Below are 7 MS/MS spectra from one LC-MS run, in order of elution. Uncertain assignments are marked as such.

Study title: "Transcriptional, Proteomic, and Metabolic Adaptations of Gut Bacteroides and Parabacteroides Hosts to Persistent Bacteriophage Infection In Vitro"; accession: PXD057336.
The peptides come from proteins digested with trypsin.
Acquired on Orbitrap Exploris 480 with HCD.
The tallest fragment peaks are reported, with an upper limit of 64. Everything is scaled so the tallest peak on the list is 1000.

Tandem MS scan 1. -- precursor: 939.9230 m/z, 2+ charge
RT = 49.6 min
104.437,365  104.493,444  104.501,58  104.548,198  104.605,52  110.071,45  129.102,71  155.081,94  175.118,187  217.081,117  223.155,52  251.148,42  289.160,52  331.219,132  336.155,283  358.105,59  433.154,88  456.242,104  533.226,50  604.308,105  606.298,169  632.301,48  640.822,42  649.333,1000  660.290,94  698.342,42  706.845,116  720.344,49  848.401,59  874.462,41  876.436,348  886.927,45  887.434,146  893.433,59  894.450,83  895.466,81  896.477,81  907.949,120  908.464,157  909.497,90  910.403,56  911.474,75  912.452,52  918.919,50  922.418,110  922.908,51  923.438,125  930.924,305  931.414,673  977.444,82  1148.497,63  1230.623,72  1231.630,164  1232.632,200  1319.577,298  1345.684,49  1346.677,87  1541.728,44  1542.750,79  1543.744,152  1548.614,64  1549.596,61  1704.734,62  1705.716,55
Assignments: 175.118 (y_1), 331.219 (y_2), 911.474 (y_8), 456.242 (y_8^2), 649.333 (y_12^2), 706.845 (y_13^2), 1541.728 (y_14), 1548.614 (b_15), 1704.734 (b_16), 894.450 (y_8-NH3), 640.822 (y_12-NH3^2), 930.924 (parent-H2O^2), 931.414 (parent-NH3^2), 110.071 (H immonium)
Interpretation: C[Pyro-carbamidomethyl]PPEDASVEHLSGGERR (40%)

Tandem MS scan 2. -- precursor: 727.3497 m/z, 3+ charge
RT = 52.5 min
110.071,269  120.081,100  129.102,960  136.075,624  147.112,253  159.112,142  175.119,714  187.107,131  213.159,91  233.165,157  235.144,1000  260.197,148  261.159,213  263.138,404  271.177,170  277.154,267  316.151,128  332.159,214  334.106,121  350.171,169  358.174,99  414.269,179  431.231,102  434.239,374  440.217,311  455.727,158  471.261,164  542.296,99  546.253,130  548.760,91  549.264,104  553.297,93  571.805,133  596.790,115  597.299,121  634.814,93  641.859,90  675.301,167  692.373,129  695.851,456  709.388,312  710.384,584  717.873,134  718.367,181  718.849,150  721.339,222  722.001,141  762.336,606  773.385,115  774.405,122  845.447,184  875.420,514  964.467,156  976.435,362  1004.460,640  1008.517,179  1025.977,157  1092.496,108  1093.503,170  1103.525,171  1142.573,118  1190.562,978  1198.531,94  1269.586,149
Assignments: 147.112 (y_1), 260.197 (y_2), 1198.531 (y_10), 1269.586 (y_11), 976.435 (y_17^2), 1025.977 (y_18^2), 773.385 (b_7), 455.727 (b_8^2), 548.760 (b_10^2), 129.102 (y_1-H2O), 964.467 (b_9-NH3), 721.339 (parent-NH3^3), 110.071 (H immonium), 136.075 (Y immonium), 549.264 (b_10^2 13C)
Interpretation: KVSNSWAHADEESSVYELK isolated at M+1 (90%)

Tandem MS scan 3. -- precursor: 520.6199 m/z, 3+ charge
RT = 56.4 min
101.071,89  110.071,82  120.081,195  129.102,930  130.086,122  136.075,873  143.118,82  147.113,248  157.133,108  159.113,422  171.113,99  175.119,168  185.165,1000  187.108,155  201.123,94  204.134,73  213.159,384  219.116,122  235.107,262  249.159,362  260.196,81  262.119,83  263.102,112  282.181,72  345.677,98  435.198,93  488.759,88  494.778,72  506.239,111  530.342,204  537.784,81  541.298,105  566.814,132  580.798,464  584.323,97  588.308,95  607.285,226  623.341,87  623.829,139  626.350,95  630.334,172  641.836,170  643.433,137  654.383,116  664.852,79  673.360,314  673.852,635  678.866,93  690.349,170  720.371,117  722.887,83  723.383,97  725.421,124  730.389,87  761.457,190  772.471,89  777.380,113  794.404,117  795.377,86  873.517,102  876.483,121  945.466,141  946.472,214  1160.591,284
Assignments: 175.119 (y_1), 530.342 (y_5), 643.433 (y_6), 772.471 (y_7), 873.517 (y_8), 494.778 (y_9^2), 1160.591 (y_11), 580.798 (y_11^2), 630.334 (y_12^2), 673.852 (y_13^2), 730.389 (y_14^2), 213.159 (b_2), 664.852 (y_13-H2O^2), 282.181 (b_3-H2O), 185.165 (a_2)
Interpretation: VLSVGDDTEIGKVAR isolated at M+1 (99%)

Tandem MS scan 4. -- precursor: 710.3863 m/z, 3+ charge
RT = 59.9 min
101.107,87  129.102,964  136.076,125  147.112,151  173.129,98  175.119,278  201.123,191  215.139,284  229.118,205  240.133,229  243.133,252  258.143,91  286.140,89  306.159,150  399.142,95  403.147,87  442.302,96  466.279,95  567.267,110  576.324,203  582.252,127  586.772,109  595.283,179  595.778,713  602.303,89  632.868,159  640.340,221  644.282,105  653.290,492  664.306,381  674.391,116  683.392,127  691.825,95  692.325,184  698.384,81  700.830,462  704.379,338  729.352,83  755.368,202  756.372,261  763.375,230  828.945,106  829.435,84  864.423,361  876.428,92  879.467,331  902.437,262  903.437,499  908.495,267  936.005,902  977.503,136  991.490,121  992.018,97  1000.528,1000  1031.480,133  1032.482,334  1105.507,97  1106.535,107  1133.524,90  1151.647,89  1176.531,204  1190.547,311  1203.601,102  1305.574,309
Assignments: 175.119 (y_1), 306.159 (y_2), 664.306 (y_5), 763.375 (y_6), 864.423 (y_7), 977.503 (y_8), 1106.535 (y_9), 1203.601 (y_10), 602.303 (y_10^2), 828.945 (y_14^2), 879.467 (y_15^2), 936.005 (y_16^2), 1000.528 (y_17^2), 258.143 (b_2), 1151.647 (b_10), 576.324 (b_10^2), 632.868 (b_11^2), 683.392 (b_12^2), 992.018 (y_17-NH3^2), 240.133 (b_2-H2O), 698.384 (b_6-NH3), 674.391 (b_12-H2O^2), 101.107 (a_1), 704.379 (parent-NH3^3)
Interpretation: KELTSRPLPEITVTQEMR isolated at M+1 (99%)

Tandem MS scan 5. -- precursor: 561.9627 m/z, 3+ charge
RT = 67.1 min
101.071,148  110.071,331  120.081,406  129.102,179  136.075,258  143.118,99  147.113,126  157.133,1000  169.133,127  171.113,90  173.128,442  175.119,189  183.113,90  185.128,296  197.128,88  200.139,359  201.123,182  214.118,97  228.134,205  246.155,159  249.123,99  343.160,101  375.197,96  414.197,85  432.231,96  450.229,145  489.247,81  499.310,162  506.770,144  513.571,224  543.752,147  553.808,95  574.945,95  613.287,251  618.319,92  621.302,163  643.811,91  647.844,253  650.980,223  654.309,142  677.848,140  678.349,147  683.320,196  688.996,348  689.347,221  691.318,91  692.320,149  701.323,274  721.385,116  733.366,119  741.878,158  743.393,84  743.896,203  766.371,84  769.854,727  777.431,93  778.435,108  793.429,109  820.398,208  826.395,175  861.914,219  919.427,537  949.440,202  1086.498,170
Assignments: 175.119 (y_1), 499.310 (y_4), 450.229 (y_8^2), 506.770 (y_9^2), 621.302 (y_11^2), 677.848 (y_12^2), 741.878 (y_13^2), 201.123 (b_2), 733.366 (y_13-NH3^2), 183.113 (b_2-H2O), 654.309 (b_6-NH3), 173.128 (a_2), 101.071 (Q immonium), 678.349 (y_12^2 13C)
Interpretation: SIQINDLPGMDPARR isolated at M+1 (99%)

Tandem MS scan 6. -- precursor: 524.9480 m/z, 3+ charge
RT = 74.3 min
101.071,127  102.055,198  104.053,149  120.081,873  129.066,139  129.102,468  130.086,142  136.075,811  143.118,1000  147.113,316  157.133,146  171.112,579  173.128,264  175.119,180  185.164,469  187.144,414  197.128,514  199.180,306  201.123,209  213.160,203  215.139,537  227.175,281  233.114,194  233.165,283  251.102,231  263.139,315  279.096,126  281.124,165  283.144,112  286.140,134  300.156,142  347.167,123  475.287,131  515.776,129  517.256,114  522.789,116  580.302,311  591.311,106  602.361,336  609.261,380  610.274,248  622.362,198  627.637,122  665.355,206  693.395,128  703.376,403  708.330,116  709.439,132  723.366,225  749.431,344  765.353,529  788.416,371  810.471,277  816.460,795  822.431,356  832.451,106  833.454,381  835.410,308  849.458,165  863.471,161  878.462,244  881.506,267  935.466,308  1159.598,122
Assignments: 147.113 (y_1), 810.471 (y_7), 881.506 (y_8), 522.789 (y_9^2), 1159.598 (y_10), 580.302 (y_10^2), 665.355 (y_12^2), 300.156 (b_3), 129.102 (y_1-H2O), 130.086 (y_1-NH3), 102.055 (a_1), 215.139 (a_2), 286.140 (internal-GID), 120.081 (F immonium), 136.075 (Y immonium)
Interpretation: EIGIDYATSVFTKK isolated at M+1 (95%)

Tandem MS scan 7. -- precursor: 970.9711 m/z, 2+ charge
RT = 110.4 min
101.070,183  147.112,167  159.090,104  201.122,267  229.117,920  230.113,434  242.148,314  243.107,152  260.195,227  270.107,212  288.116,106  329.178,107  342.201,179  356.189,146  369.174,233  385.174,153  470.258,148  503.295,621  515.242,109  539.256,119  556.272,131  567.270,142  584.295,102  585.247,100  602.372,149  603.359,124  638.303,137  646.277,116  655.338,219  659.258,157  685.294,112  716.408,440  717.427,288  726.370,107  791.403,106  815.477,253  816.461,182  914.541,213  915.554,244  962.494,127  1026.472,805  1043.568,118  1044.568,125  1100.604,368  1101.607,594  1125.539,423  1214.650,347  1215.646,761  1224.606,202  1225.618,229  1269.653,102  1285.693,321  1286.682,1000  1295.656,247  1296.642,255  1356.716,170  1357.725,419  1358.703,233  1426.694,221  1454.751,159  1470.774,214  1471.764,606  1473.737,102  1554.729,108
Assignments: 147.112 (y_1), 685.294 (y_6), 1026.472 (y_9), 1125.539 (y_10), 1224.606 (y_11), 1295.656 (y_12), 1426.694 (y_13), 1554.729 (y_14), 288.116 (b_3), 515.242 (b_5), 646.277 (b_6), 270.107 (b_3-H2O), 369.174 (b_4-H2O), 101.070 (Q immonium), 1225.618 (y_11 13C)
Interpretation: N[Deamidated]ATVQMAVVPMLC[Carbamidomethyl]GSSFK (95%)